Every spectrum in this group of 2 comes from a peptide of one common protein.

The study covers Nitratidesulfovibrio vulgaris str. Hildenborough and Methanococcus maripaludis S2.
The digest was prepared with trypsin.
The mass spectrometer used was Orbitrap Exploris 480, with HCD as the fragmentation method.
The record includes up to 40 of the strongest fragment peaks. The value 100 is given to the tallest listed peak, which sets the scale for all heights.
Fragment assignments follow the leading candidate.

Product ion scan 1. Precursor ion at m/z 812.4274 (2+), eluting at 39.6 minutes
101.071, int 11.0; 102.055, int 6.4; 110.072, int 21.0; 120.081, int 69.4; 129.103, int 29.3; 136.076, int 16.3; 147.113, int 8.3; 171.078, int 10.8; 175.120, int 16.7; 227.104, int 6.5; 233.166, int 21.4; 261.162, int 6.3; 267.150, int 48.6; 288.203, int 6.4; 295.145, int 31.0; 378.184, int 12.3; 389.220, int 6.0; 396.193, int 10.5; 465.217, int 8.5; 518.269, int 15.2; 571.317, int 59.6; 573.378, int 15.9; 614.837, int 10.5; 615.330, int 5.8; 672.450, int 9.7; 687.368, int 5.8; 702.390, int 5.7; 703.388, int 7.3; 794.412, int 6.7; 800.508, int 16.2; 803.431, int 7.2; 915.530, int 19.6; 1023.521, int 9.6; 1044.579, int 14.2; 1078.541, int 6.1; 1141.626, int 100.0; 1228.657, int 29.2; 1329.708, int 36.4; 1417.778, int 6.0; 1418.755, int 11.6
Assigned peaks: imm Q (101.07) | imm E (102.06) | imm F (120.08) | y1 (175.12) | internal PE (227.10) | a2 (267.15) | y2 (288.20) | b2 (295.15) | b3-H2O (378.18) | b3 (396.19) | b4-H2O (465.22) | y10++ (571.32) | y5 (573.38) | y11++ (614.84) | y6 (672.45) | y7 (800.51) | prec-H2O++ (803.43) | y8 (915.53) | y9 (1044.58) | y10 (1141.63) | y11 (1228.66) | y12 (1329.71)
Peptide call: FFTSPEDQVTALLR, probability 99%

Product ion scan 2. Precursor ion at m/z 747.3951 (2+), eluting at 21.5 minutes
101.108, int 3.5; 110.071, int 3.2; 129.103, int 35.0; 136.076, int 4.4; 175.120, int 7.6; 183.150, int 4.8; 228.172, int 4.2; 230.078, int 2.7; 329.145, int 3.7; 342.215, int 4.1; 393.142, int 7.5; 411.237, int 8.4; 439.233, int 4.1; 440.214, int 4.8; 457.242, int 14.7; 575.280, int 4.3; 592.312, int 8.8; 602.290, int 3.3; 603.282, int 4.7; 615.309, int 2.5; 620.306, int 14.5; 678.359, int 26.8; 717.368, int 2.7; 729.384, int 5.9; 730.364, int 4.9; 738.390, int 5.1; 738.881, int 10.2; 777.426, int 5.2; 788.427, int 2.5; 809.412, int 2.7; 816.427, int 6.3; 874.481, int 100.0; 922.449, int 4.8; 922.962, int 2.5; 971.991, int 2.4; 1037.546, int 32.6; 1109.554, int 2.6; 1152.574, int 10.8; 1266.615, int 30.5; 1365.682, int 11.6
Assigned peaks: a1 (101.11) | imm Y (136.08) | y1 (175.12) | b2 (228.17) | internal ND (230.08) | internal VND (329.15) | b3 (342.22) | internal NDY (393.14) | b4-H2O (439.23) | b4-NH3 (440.21) | b4 (457.24) | a5 (592.31) | b5-H2O (602.29) | b5-NH3 (603.28) | b5 (620.31) | y6 (678.36) | prec-H2O++ (738.39) | prec-NH3++ (738.88) | y7 (777.43) | b7 (816.43) | y8 (874.48) | y9 (1037.55) | y10 (1152.57) | y11 (1266.62) | y12 (1365.68)
Peptide call: KVNDYPVPSATFR, probability 99%

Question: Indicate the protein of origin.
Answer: Leucine-binding protein domain-containing protein (DVU_0810, Q72DW9, Nitratidesulfovibrio vulgaris).

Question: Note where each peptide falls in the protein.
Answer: FFTSPEDQVTALLR (416-429), KVNDYPVPSATFR (494-506).

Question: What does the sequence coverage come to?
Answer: A total of 27 of 686 residues (4%).